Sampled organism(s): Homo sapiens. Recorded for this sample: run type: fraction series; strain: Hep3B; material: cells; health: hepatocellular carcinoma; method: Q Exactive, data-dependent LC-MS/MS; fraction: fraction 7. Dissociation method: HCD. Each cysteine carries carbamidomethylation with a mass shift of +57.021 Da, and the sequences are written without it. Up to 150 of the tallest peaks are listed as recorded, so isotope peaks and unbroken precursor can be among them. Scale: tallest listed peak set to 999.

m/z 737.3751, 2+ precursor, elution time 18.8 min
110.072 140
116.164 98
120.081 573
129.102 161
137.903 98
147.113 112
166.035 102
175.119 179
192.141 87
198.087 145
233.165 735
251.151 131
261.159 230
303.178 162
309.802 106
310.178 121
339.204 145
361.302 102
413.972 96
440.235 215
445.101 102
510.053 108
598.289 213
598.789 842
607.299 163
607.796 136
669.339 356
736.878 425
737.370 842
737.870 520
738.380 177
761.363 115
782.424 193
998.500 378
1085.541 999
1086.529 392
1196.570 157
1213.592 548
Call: FIQSSELTQHQR
ID confidence: confident, 99%
Runners-up: none in contention
Modifications: none; Calculated monoisotopic mass: 1472.7372 Da; Matched intensity: 73%; Protein's organism: Homo sapiens; Stretches of unproven order: F1-I2, S5-E6, T8-Q9
Labelled peaks:
m/z 175.119: y1
m/z 303.178: y2
m/z 440.235: y3
m/z 669.339: y5
m/z 782.424: y6
m/z 998.500: y8
m/z 1085.541: y9
m/z 1213.592: y10
m/z 607.299: y10++
m/z 261.159: b2
m/z 1196.570: y10-NH3
m/z 598.289: y10-H2O++
m/z 598.789: y10-NH3++
m/z 233.165: a2
m/z 737.370: precursor++
m/z 110.072: immonium H
m/z 120.081: immonium F
m/z 607.796: y10++ M+1
m/z 737.870: precursor++ M+1